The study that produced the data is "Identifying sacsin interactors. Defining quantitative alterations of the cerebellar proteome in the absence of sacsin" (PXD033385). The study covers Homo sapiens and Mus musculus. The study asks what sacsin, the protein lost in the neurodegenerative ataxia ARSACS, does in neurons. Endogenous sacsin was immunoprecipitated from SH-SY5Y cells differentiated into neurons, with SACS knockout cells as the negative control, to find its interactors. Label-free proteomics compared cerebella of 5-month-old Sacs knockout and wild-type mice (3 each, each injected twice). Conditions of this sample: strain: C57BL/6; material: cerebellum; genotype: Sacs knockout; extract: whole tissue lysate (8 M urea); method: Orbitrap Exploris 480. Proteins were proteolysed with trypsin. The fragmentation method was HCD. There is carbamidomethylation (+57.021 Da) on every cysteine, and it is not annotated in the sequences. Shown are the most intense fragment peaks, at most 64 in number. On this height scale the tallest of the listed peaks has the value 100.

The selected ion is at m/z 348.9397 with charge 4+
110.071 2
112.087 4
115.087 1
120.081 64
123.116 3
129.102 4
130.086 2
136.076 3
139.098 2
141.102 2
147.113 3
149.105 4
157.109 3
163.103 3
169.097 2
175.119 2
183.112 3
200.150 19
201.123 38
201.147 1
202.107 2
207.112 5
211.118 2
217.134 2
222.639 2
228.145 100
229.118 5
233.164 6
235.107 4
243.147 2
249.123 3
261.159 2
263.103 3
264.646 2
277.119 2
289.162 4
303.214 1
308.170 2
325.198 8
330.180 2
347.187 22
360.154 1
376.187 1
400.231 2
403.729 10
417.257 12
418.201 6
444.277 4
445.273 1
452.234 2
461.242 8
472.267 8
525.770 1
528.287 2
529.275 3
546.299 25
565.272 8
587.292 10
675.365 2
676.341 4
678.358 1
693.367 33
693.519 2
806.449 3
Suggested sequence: RAPFDLFENRK - 99%
Modifications: none | Error: -0.9 ppm | Matched intensity: 86% | Cleavages seen: 9 of 10 | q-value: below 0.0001 | Measured neutral mass: 1391.730 Da | Order taken from the database: R1-A2
Peak labels:
  147.113 y_1 +K
  303.214 y_2 +R
  417.257 y_3 +N
  546.299 y_4 +E
  693.367 y_5 +F
  347.187 y_5^2+
  806.449 y_6 +L
  403.729 y_6^2+
  461.242 y_7^2+ +D
  228.145 b_2 +RA
  325.198 b_3 +P
  163.103 b_3^2+
  472.267 b_4 +F
  587.292 b_5 +D
  129.102 y_1-18
  130.086 y_1-17
  400.231 y_3-17
  528.287 y_4-18
  529.275 y_4-17
  264.646 y_4-18^2+
  676.341 y_5-17
  452.234 y_7-18^2+
  525.770 y_8-18^2+
  211.118 b_2-17
  308.170 b_3-17
  200.150 a_2
  141.102 int(AP-28)
  169.097 int(AP)
  201.123 int(DL-28)
  229.118 int(DL)
  233.164 int(LF-28)
  235.107 int(FD-28)
  249.123 int(FE-28)
  261.159 int(LF)
  263.103 int(FD)
  277.119 int(FE)
  360.154 int(PFD)
  376.187 int(FDL)
  112.087 imm. R-17
  120.081 imm. F